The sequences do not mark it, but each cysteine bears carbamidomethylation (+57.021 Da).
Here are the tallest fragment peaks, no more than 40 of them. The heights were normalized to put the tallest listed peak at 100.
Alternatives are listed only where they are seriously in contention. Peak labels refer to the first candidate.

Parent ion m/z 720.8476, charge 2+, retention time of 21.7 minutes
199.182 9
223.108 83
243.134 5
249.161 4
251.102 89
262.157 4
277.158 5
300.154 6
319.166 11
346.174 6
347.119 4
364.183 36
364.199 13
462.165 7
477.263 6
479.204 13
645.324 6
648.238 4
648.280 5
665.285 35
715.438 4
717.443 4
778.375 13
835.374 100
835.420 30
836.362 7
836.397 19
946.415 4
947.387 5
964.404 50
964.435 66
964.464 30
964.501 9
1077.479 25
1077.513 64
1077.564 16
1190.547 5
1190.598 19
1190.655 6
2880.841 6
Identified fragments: 319.166 = y3 +GSR, 479.204 = y4 +C, 665.285 = y5 +W, 778.375 = y6 +L, 835.374 = y7 +G, 964.435 = y8 +E, 1077.513 = y9 +L, 1190.598 = y10 +L, 251.102 = b2 +SY, 364.183 = b3 +L, 477.263 = b4 +L, 946.415 = y8-H2O, 947.387 = y8-NH3, 346.174 = b3-H2O, 645.324 = b6-H2O, 223.108 = a2, 243.134 = int LE, 300.154 = int LEG, 347.119 = int WC
Call: SYLLEGLWCGSR, firm
Elemental formula: C64H97N17O19S; Calculated monoisotopic mass: 1439.6867 Da; Precursor mass error: -4.2 ppm; Share of listed intensity explained: 69%; Cleavages seen: 8 of 11; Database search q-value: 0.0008; Order not fixed by the main ion series: S1-Y2, G10-R12

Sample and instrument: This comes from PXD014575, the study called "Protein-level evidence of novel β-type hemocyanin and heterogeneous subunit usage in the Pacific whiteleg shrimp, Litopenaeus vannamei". The sample derives from Penaeus vannamei. Conditions of this sample: material: hemolymph. Protease used: trypsin. Run on TripleTOF 5600.